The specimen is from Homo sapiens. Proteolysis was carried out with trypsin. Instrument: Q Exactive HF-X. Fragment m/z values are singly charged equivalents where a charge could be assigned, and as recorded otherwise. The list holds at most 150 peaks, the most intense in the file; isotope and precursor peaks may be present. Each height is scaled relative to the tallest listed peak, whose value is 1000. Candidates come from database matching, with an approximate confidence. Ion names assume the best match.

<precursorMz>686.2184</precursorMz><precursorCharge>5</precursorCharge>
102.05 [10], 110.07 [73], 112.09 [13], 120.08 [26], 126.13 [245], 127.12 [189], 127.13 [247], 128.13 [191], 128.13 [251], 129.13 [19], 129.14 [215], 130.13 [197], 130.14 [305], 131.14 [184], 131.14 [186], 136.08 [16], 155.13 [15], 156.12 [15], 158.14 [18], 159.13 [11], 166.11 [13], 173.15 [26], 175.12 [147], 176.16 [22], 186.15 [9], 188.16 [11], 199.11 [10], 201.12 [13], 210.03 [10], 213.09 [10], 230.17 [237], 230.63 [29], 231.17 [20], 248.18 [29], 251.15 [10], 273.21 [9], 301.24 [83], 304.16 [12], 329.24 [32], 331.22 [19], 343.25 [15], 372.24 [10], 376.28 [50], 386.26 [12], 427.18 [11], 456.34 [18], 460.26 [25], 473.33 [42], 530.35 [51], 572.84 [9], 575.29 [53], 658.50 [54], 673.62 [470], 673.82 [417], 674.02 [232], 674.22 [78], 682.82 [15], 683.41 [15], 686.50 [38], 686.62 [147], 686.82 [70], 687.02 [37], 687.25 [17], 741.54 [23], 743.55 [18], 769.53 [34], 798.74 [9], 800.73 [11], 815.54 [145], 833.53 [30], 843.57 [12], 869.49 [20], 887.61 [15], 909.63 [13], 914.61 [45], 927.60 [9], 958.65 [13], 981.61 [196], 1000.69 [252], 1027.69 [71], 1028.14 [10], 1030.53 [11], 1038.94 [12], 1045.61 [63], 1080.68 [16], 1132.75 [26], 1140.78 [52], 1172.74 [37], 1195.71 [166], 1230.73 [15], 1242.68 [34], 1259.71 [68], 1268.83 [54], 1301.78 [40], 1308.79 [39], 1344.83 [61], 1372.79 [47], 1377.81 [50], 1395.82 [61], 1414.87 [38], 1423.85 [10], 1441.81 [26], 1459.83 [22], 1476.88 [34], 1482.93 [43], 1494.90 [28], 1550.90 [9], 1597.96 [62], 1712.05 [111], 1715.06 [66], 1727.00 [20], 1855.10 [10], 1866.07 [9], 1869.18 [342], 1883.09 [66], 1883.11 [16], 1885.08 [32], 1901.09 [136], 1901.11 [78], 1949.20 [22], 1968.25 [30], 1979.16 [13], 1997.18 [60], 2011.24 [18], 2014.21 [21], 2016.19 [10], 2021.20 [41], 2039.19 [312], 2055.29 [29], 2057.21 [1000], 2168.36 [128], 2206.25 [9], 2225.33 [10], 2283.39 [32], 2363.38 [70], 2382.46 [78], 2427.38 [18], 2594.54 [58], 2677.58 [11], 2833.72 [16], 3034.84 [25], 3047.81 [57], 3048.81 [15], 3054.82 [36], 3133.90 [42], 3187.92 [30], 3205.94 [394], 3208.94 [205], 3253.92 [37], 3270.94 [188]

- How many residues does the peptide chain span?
  Length: 21 residues.

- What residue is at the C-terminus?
  Lysine, i.e. K.

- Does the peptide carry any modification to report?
  Yes, the peptide is modified: a TMT 6/10/11-plex tag on the N-terminus, a TMT 6/10/11-plex tag on K2, oxidation on M3, a TMT 6/10/11-plex tag on K12, a TMT 6/10/11-plex tag on K18 and a TMT 6/10/11-plex tag on K21.

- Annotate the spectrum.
  y1 = 376.28, y2 = 473.33, y3 = 530.35, y4 = 887.61, y5 = 1000.69, y7 = 1172.74, y8 = 1301.78, y9 = 1414.87, y11 = 1869.18, y12 = 1968.25, y13 = 2055.29, y13++ = 1028.14, y14 = 2168.36, y15 = 2283.39, y16 = 2382.46, y18 = 2594.54, b1 = 329.24, b3 = 833.53, b5 = 1045.61, b6++ = 572.84, b7 = 1259.71, b8 = 1372.79, b9 = 1459.83, b16 = 2427.38, y19-CH4SO = 2677.58, y20-CH4SO = 3034.84, b3-CH4SO = 769.53, b5-CH4SO = 981.61, b6-CH4SO = 1080.68, b7-CH4SO = 1195.71, b7-NH3 = 1242.68, b8-CH4SO = 1308.79, b9-CH4SO = 1395.82, b9-H2O = 1441.81, b10-CH4SO = 1494.90, b12-CH4SO = 1949.20, b16-CH4SO = 2363.38, b18-CH4SO = 2833.72, a1 = 301.24, a2 = 658.50, prec-NH3^5 = 682.82, int(PDVD) = 427.18, int(PK[+229.1629]IEGD) = 869.49, imm(E) = 102.05, intact tag = 230.17, reporter ion = 126.13, reporter ion = 127.12, reporter ion = 127.13, reporter ion = 128.13, reporter ion = 128.13, reporter ion = 129.13, reporter ion = 129.14, reporter ion = 130.13, reporter ion = 130.14, reporter ion = 131.14, reporter ion = 131.14, intact tag 13C = 231.17

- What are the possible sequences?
    [+229.1629]-VK[+229.1629]M[+15.9949]PDVDISVPK[+229.1629]IEGDLK[+229.1629]GPK[+229.1629] [99%]

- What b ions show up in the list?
  b1, b3, b5, b6, b7, b8, b9 and b16.

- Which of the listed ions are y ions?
  y1, y2, y3, y4, y5, y7, y8, y9, y11, y12, y13, y14, y15, y16 and y18.

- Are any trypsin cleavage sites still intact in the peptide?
  3 left uncut: after K2, K12 and K18.